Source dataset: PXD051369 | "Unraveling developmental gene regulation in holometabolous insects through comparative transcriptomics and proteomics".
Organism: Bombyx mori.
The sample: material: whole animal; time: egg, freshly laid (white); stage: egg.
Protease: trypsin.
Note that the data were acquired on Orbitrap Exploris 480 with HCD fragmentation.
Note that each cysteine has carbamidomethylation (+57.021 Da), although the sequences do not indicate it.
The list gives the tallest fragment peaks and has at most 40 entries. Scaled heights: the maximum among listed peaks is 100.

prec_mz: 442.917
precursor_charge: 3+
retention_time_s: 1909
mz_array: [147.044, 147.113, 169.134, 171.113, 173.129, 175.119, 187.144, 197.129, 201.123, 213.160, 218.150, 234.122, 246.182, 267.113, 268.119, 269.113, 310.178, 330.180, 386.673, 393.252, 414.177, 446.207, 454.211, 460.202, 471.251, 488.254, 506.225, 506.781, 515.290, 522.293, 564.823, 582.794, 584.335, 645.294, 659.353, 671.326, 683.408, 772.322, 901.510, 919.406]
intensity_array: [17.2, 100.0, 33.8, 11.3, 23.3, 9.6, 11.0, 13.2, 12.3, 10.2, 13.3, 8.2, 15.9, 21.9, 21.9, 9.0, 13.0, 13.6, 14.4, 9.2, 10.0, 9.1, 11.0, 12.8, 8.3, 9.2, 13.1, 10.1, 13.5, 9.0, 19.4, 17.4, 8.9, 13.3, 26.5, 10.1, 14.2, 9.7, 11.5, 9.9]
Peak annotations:
147.11,y_1 +K
218.15,y_2 +A
901.51,y_8
515.29,y_9 2+ +Q
564.82,y_10 2+ +V
201.12,y_2-NH3
506.78,y_9-NH3 2+
171.11,a_2
Call: TPVQETRPTVAK - probable
Modifications: none | Elemental formula: C57H99N17O19 | Calculated monoisotopic mass: 1325.7303 Da | Bond coverage: 5 of 11 | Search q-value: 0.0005